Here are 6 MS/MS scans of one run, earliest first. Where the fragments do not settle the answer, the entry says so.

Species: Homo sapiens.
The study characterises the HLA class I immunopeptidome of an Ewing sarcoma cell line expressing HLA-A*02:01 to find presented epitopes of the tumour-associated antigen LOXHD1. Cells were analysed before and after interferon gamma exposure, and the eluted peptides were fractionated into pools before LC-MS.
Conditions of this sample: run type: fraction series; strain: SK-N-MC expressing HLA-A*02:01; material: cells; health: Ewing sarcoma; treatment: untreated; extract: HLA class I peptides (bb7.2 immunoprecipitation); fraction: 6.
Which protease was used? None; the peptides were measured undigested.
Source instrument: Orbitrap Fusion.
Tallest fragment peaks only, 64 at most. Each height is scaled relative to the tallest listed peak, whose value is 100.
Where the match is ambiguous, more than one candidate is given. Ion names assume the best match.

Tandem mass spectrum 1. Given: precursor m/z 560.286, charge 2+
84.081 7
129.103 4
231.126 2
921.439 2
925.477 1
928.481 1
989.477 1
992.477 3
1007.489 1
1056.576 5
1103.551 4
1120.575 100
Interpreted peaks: 84.081 is imm(K-NH3)
Top candidate: KAFDKHM[Oxidation]NL
Estimated confidence: low, 60%

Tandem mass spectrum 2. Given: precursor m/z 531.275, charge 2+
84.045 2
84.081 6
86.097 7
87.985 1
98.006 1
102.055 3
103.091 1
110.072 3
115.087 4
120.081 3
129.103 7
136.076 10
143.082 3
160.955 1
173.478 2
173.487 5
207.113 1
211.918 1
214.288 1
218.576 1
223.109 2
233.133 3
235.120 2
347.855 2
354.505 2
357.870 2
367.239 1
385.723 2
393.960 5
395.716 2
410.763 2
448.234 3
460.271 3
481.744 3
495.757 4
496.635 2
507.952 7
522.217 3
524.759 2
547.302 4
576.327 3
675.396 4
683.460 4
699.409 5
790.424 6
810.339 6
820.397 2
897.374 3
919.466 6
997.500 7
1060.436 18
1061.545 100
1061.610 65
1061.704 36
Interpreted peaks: 84.045 is imm(E-H2O); 84.081 is imm(K-NH3); 102.055 is imm(E); 115.087 is a2; 143.082 is b2; 395.716 is y6²⁺; 460.271 is y3; 495.757 is y8²⁺; 547.302 is y4; 675.396 is y5; 790.424 is y6; 919.466 is y7; 1061.545 is p
Top candidate: AAEDKSWRV
Estimated confidence: high, 90%
Theoretical neutral mass: 1060.5302 Da; Order not fixed by the main ion series: W7-V9

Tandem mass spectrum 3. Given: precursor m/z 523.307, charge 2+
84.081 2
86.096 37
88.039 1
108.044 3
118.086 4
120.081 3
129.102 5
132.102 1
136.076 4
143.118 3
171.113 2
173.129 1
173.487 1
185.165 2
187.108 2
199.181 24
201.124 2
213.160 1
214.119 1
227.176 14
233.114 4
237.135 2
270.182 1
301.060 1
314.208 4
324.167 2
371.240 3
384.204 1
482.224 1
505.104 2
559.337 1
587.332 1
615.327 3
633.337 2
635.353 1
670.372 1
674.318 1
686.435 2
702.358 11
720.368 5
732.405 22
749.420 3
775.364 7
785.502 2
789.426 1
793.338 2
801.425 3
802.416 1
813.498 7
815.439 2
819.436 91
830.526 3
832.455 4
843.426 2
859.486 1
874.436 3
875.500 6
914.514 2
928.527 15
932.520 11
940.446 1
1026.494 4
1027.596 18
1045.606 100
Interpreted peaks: 86.096 is imm(L/I); 88.039 is imm(D); 118.086 is y1; 120.081 is imm(F); 173.129 is LS-CO internal; 199.181 is a2; 201.124 is LS internal; 227.176 is b2; 233.114 is y2; 314.208 is b3; 615.327 is PRFVD internal; 635.353 is y5; 732.405 is y6; 785.502 is a7; 801.425 is y7-H2O; 802.416 is y7-NH3; 813.498 is b7; 819.436 is y7; 914.514 is y8-H2O; 928.527 is b8; 932.520 is y8; 1045.606 is p
Top candidate: LLSPRFVDV
Estimated confidence: very high, 99%
Theoretical neutral mass: 1044.5968 Da; From protein: Protein ELYS (AHCTF1, Q8WYP5); Order not fixed by the main ion series: R5-V7

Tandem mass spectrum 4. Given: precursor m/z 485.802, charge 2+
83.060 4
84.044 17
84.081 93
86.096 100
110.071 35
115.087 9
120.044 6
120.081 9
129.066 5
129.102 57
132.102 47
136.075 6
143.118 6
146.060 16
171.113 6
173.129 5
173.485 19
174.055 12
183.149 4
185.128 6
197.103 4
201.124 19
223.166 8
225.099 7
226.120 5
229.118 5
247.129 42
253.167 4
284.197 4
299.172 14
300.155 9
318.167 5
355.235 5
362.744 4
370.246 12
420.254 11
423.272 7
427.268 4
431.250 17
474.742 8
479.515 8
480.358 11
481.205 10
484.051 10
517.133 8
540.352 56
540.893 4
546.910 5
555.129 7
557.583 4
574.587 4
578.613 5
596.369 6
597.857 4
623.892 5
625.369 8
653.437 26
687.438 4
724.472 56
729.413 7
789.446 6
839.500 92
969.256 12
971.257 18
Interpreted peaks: 84.044 is imm(Q-NH3); 84.081 is imm(K-NH3); 86.096 is imm(L/I); 132.102 is y1; 143.118 is GI-CO internal; 171.113 is GI internal; 185.128 is LA internal; 229.118 is y2-H2O; 247.129 is y2; 284.197 is GIL internal; 299.172 is LQG internal; 300.155 is y3-H2O; 318.167 is y3; 355.235 is GILA internal; 362.744 is b7²⁺; 370.246 is b3; 420.254 is b8²⁺; 427.268 is b4; 431.250 is y4; 540.352 is b5; 653.437 is b6; 724.472 is b7; 729.413 is y7; 839.500 is b8
Top candidate: KLQGILADL
Estimated confidence: very high, 99%
Theoretical neutral mass: 969.5859 Da; From protein: Striatin-4 (STRN4, Q9NRL3); Order not fixed by the main ion series: K1-L2

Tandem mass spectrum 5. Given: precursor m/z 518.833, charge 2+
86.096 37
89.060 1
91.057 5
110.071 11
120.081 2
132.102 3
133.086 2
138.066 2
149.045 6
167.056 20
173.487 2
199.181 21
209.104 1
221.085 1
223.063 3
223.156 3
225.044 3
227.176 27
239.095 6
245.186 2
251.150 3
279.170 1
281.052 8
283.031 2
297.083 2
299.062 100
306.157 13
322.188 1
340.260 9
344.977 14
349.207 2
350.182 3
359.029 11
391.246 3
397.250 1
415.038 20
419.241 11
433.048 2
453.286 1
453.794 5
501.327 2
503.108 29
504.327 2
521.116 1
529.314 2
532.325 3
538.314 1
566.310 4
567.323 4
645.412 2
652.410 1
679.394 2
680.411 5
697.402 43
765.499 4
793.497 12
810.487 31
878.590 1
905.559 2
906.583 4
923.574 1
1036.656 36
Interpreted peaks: 86.096 is imm(L/I); 110.071 is imm(H); 120.081 is imm(F); 132.102 is y1; 199.181 is a2; 227.176 is b2; 279.170 is y2; 306.157 is PAH internal; 322.188 is AHI internal; 340.260 is b3; 349.207 is y6²⁺; 419.241 is IPAH internal; 453.286 is b8²⁺; 529.314 is y4; 566.310 is PAHIF internal; 645.412 is b6; 697.402 is y6; 810.487 is y7; 905.559 is b8; 923.574 is y8; 1036.656 is p
Top candidate: LLIPAHIFI
Estimated confidence: very high, 99%
Theoretical neutral mass: 1035.6481 Da; From protein: Sodium-dependent multivitamin transporter (SLC5A6, Q9Y289); Order not fixed by the main ion series: P4-A5

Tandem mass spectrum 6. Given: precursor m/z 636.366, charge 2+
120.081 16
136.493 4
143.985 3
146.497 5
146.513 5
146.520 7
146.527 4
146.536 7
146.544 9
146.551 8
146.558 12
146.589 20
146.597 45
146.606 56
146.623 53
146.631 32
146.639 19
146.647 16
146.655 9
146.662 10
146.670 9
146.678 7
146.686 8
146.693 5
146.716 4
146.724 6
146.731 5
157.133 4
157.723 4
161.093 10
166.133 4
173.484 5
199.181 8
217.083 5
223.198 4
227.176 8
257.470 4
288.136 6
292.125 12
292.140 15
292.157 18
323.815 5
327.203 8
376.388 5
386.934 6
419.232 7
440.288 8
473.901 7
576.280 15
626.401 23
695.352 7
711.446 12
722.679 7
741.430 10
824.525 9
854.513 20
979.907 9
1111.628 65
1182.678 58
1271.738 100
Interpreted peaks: 161.093 is y2; 199.181 is a2; 227.176 is b2; 327.203 is LGGV internal; 440.288 is b5; 711.446 is b8; 824.525 is b9; 1182.678 is b13
Top candidate: ILGGVISAISEAAA
Estimated confidence: high, 90%
Theoretical neutral mass: 1270.7133 Da; From protein: Calpain small subunit 1 (CAPNS1, P04632); Order not fixed by the main ion series: G3-V5, I6-A8, S10-A12